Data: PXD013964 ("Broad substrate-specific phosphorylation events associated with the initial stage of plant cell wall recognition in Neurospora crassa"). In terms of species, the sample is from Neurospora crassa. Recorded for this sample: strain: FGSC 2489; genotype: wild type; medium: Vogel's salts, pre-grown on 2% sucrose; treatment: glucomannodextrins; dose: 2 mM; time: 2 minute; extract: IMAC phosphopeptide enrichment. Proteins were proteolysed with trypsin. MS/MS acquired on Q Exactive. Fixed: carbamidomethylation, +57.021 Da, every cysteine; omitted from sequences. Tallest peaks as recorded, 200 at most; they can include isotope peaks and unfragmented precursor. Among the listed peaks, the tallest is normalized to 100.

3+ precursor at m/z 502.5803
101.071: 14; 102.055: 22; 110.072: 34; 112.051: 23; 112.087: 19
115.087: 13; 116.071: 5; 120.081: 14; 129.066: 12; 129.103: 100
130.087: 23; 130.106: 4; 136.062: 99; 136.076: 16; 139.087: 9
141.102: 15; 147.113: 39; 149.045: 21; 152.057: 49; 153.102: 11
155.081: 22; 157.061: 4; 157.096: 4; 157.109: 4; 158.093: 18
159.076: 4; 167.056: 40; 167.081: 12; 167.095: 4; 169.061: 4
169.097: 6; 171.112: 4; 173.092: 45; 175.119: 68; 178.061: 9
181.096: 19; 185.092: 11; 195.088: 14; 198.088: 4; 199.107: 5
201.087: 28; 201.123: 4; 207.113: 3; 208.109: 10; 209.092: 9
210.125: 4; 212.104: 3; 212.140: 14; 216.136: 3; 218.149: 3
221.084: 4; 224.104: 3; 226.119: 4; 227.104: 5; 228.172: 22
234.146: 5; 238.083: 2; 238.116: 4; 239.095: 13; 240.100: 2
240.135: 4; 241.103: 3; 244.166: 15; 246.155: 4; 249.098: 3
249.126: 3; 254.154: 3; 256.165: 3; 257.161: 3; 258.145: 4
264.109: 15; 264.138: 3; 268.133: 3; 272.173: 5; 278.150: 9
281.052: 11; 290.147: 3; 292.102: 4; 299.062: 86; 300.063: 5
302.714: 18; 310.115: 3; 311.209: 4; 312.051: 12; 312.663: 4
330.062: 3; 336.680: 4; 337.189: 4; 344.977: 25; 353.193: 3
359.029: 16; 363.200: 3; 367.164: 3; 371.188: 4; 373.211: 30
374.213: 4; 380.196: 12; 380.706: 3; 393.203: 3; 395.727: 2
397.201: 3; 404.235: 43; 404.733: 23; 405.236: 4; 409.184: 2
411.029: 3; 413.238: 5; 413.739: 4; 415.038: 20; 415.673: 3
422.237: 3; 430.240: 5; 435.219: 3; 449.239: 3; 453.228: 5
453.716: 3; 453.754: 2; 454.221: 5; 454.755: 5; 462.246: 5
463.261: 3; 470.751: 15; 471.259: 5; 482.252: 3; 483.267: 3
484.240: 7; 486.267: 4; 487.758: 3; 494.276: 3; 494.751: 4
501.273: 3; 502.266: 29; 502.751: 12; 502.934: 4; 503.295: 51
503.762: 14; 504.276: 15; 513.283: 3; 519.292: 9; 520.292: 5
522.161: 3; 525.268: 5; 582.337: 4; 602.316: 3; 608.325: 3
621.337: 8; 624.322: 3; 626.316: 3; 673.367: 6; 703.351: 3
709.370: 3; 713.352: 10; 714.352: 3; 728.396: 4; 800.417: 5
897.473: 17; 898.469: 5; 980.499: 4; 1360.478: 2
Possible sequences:
#1 AEVKT(+79.97)PPTTQPEK (90%)
Mods: phosphorylation on T5
Formula: C62H105N16O25P
Theoretical neutral mass: 1504.7174 Da
Error: +1.1 ppm
Explained intensity: 20%
Bond coverage: 7 of 12
Source protein: Uncharacterized protein (NCU05219, V5IP34)
Protein positions: 686-698
Species: Neurospora crassa
Measured neutral mass: 1504.719 Da
Order not fixed by the main ion series: A1-E2, V3-T5, T9-Q10, P11-E12
What each peak is:
mz,ion
147.113,y1
373.211,y3
602.316,y5
703.351,y6
800.417,y7
897.473,y8
449.239,y8^2
201.087,b2
129.103,y1-18
130.087,y1-17
258.145,y2-18
484.240,y4-17
980.499,y9-98
173.092,a2
101.071,Q immonium
102.055,E immonium
130.106,y1-18 isotope
374.213,y3 isotope
898.469,y8 isotope